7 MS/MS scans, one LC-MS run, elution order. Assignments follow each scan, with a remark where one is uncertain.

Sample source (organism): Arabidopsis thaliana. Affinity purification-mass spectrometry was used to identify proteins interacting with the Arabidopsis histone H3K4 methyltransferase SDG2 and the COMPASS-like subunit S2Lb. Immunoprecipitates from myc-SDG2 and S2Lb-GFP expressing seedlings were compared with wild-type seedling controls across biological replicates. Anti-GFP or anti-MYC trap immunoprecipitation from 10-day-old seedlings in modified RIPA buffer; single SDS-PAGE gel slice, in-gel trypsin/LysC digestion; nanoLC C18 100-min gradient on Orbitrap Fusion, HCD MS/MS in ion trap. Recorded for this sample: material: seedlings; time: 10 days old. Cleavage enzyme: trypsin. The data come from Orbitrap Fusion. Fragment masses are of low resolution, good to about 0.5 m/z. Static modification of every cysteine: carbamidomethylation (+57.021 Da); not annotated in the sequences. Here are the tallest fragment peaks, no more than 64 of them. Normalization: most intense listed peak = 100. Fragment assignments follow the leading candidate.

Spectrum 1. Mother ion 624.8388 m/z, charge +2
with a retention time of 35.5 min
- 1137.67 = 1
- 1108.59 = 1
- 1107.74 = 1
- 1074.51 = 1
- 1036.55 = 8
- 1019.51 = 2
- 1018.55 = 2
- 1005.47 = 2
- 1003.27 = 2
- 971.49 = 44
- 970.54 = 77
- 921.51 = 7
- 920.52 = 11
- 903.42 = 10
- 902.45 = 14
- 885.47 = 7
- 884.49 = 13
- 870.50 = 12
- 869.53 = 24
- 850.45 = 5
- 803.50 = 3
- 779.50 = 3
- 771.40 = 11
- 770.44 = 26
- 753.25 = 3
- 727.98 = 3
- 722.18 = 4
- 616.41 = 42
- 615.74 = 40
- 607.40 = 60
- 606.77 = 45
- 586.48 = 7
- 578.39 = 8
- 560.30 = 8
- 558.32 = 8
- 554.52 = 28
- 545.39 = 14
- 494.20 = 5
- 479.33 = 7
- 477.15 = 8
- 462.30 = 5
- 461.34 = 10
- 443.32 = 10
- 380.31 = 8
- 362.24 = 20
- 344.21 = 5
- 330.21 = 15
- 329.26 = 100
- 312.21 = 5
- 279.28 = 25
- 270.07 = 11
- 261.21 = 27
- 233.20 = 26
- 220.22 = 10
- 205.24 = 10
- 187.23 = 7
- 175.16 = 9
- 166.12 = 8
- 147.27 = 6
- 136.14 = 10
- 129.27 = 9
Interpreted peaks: y1+ +R at 175.16; y3+ +PG at 329.26; y5+ +ND at 558.32; y7+ +VL at 770.44; y8+ +V at 869.53; y9+ +T at 970.54; y10++ +H at 554.52; b2+ +(ac)-VH at 279.28; b3+ +T at 380.31; b4+ +V at 479.33; b5+ +V at 578.39; b8+ +LND at 920.52; b10+ +PG at 1074.51; y3-NH3+ at 312.21; y10-H2O++ at 545.39; b2-H2O+ at 261.21; b3-H2O+ at 362.24; b4-H2O+ at 461.34; b5-H2O+ at 560.30; b8-H2O+ at 902.45; precursor-H2O++ at 615.74; y7+ iso1 at 771.40; y8+ iso1 at 870.50; b8-H2O+ iso1 at 903.42; b8+ iso1 at 921.51; y9+ iso1 at 971.49
Peptide candidates:
1) (ac)-VHTVVLNDPGR, 0.70
2) something else, 0.30

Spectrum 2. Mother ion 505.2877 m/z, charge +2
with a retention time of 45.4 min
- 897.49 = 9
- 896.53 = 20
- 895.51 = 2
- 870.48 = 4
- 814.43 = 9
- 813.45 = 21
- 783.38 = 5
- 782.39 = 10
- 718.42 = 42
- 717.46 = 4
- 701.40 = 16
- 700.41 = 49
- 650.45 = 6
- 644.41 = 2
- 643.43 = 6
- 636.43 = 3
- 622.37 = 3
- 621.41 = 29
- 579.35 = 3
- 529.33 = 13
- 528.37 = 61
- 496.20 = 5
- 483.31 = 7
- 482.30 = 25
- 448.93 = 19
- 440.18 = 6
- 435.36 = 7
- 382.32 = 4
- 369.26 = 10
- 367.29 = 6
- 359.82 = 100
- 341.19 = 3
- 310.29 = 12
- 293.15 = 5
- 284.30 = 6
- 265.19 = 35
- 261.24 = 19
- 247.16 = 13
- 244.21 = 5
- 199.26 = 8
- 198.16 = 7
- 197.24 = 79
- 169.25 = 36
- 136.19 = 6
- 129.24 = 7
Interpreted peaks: y2+ +NK at 261.24; y5+ +PAV at 528.37; y6+ +D at 643.43; y7+ +G at 700.41; y8+ +L at 813.45; y9+ +G at 870.48; b2+ +(+26)-IG at 197.24; b3+ +L at 310.29; b4+ +G at 367.29; b5+ +D at 482.30; b6+ +P at 579.35; b7+ +A at 650.45; y1-H2O+ at 129.24; y2-NH3+ at 244.21; a2+ at 169.25; b5+ iso1 at 483.31; y5+ iso1 at 529.33; y6+ iso1 at 644.41; y7+ iso1 at 701.40; y8+ iso1 at 814.43
Peptide candidates:
1) (+26)-IGLGDPAVNK, 0.80
2) something else, 0.20

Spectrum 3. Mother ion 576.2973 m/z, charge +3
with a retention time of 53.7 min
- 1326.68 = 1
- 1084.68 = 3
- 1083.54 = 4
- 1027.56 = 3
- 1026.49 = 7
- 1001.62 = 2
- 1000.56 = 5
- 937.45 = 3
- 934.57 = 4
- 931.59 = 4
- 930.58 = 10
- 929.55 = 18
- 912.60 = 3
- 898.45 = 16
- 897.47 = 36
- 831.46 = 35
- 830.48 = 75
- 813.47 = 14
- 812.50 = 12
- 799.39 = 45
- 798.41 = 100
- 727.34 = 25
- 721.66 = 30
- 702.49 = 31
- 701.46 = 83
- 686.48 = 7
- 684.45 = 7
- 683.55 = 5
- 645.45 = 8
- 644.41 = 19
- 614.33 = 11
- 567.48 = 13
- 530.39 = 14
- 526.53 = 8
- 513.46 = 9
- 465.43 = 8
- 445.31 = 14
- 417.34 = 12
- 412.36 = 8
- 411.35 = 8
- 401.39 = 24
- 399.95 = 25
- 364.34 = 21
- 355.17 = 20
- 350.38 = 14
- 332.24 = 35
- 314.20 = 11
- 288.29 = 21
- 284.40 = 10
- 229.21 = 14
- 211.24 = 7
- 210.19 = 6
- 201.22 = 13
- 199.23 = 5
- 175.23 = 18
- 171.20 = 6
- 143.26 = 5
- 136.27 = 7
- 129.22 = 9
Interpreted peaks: y1+ +R at 175.23; y2+ +I at 288.29; y3+ +I at 401.39; y3++ at 201.22; y4+ +E at 530.39; y5+ +N at 644.41; y6+ +G at 701.46; y7+ +E at 830.48; y8+ +V at 929.55; y8++ at 465.43; y9+ +A at 1000.56; y13++ at 721.66; b5+ at 614.33; b6+ +L at 727.34; b6++ at 364.34; b7+ +A at 798.41; b7++ at 399.95; b8+ +V at 897.47; b9+ +E at 1026.49; b10+ +G at 1083.54; b12+ +NE at 1326.68; y6-H2O+ at 683.55; y7-H2O+ at 812.50; y7-NH3+ at 813.47; y8-NH3+ at 912.60; y5+ iso1 at 645.45; y6+ iso1 at 702.49; b7+ iso1 at 799.39; y7+ iso1 at 831.46; b8+ iso1 at 898.45; y8+ iso1 at 930.58; y9+ iso1 at 1001.62; b9+ iso1 at 1027.56; b10+ iso1 at 1084.68
Peptide candidates:
1) (ac)-NEGRDLAVEGNEIIR, 0.80
2) something else, 0.20

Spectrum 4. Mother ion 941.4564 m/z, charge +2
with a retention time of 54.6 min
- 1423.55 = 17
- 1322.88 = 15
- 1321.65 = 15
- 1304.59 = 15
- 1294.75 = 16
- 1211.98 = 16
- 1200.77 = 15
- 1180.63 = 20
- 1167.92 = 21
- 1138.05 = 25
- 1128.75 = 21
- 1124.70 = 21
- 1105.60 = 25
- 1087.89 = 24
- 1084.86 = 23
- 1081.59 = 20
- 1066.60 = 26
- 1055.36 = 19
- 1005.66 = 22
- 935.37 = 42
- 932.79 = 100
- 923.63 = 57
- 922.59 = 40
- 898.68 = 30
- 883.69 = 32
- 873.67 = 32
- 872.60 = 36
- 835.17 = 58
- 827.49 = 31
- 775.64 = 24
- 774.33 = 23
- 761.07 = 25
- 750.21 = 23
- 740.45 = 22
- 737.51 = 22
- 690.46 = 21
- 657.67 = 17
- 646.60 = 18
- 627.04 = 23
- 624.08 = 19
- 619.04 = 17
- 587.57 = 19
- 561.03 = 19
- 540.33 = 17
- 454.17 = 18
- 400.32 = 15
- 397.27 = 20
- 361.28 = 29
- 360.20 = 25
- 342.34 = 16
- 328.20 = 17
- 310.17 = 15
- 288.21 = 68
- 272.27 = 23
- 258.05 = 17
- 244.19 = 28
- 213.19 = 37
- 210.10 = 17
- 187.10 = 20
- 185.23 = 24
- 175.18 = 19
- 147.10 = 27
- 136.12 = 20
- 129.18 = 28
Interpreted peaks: y1+ +R at 175.18; y2+ +I at 288.21; y11+ at 1321.65; b2+ +IV at 213.19; b3+ +F at 360.20; b10+ at 1180.63; y11-NH3+ at 1304.59; b3-H2O+ at 342.34; a2+ at 185.23; y14++ or b7+ at 835.17; precursor-NH3++ at 932.79
Peptide candidates:
1) IVFVTCDDDDKVADIR as its M+1 isotope, 0.30
2) something else, 0.70

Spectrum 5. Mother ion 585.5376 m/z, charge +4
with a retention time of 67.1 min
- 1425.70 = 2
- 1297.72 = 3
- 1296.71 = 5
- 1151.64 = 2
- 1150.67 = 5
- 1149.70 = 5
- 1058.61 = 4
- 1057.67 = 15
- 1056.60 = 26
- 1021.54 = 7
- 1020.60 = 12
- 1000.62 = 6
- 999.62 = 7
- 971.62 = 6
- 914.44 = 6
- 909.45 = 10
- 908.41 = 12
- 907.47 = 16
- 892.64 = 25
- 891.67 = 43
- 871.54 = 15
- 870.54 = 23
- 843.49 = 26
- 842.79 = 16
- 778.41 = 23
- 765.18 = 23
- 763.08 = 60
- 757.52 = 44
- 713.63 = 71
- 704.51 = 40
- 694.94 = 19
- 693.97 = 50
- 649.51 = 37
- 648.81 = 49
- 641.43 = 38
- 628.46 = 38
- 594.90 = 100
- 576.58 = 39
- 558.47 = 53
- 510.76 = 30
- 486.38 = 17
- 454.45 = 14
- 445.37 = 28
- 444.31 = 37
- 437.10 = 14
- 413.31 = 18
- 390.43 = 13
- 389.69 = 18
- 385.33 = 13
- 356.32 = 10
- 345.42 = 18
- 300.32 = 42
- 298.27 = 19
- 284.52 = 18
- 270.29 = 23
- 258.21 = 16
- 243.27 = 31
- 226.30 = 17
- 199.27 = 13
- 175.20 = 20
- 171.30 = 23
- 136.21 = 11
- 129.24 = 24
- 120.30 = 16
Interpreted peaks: y1+ +R at 175.20; y5+ at 641.43; y6+ +H at 778.41; y7+ +E at 907.47; y7++ at 454.45; y8+ +L at 1020.60; y9+ +E at 1149.70; y10+ +F at 1296.71; y10++ at 648.81; y11+ +E at 1425.70; y11++ at 713.63; y12++ +V at 763.08; y14++ +PC at 891.67; y14+++ at 594.90; b2+ +NK at 243.27; b4+ +W(ox)I at 558.47; b7+ +PCV at 914.44; y11-H2O++ at 704.51; b2-NH3+ at 226.30; imm. F at 120.30; imm. Y at 136.21; y7+ iso1 at 908.41; y8+ iso1 at 1021.54; y10+ iso1 at 1297.72
Peptide candidates:
1) NKW(ox)IPCVEFELEHGFVYR, 0.75
2) something else, 0.25

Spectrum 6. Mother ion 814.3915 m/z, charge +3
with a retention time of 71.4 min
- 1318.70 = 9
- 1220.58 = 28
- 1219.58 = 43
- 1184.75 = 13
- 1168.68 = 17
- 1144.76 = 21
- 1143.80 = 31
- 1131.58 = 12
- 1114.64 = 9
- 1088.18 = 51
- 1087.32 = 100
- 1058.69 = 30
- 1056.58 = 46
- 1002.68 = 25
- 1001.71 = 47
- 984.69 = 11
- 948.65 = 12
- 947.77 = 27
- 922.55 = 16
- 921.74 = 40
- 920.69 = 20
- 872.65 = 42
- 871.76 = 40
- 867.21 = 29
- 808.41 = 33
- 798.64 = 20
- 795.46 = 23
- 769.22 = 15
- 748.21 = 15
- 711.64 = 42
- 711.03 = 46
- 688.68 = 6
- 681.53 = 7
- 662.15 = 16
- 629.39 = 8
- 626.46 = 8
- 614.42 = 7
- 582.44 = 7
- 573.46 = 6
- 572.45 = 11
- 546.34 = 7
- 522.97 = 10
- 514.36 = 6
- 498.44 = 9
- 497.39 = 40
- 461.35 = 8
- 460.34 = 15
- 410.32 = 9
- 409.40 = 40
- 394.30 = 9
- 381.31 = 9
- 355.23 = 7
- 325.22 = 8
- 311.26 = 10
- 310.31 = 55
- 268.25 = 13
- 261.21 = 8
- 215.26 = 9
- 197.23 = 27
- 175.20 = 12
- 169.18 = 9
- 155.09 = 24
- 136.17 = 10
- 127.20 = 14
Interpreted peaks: y1+ +R at 175.20; y4+ +ATL at 460.34; y9++ at 522.97; y13++ at 748.21; y14++ +T at 798.64; y15++ +F at 871.76; y16++ +V at 921.74; y17++ +C at 1001.71; y18++ +N at 1058.69; y19++ +G at 1087.32; y20++ +L at 1143.80; b2+ +GP at 155.09; b3+ +L at 268.25; b4+ +G at 325.22; a2+ at 127.20; y11++ or y17-H2O+++ at 662.15; precursor-H2O+++ at 808.41; imm. Y at 136.17
Peptide candidates:
1) GPLGNCVFTGDYDREALDATLR as its M+1 isotope, 0.99
Chemical formula: C104H162N30O36S; Explained intensity: 35%; Bond coverage: 11 of 21

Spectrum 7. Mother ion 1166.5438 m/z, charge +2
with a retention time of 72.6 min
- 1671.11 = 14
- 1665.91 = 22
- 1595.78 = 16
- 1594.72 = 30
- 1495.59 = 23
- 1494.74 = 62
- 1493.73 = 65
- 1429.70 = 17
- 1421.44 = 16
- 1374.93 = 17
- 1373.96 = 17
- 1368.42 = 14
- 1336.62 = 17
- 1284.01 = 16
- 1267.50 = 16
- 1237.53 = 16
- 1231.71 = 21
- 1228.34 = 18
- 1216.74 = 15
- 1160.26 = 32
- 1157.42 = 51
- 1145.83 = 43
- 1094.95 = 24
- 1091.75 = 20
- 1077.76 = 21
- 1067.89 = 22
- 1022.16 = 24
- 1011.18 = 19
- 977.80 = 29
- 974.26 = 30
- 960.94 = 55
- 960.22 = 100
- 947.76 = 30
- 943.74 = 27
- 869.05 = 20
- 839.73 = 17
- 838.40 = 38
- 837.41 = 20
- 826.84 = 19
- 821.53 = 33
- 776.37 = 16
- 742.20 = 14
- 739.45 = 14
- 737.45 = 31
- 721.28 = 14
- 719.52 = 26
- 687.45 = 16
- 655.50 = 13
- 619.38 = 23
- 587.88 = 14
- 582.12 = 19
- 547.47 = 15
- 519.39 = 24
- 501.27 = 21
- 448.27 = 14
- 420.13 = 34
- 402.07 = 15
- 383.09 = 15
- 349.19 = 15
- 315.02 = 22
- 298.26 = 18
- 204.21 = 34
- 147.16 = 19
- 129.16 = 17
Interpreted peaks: y1+ +K at 147.16; y2+ +G at 204.21; y6+ at 619.38; y8+ +AM(ox) at 837.41; y12+ at 1267.50; y14+ +PE at 1493.73; y15+ +T at 1594.72; y16+ +A at 1665.91; b4+ at 349.19; b5+ +V at 448.27; b6+ +A at 519.39; b8+ +FA at 737.45; b9+ +T at 838.40; y1-H2O+ at 129.16; b6-H2O+ at 501.27; b8-H2O+ at 719.52; precursor-H2O++ at 1157.42; y15+ iso1 at 1595.78
Peptide candidates:
1) GSGFVAFATPEEATEAM(ox)SQLSGK as its M+1 isotope, 0.99
Chemical formula: C100H155N25O37S; Explained intensity: 31%; Bond coverage: 11 of 22; Organism: Arabidopsis thaliana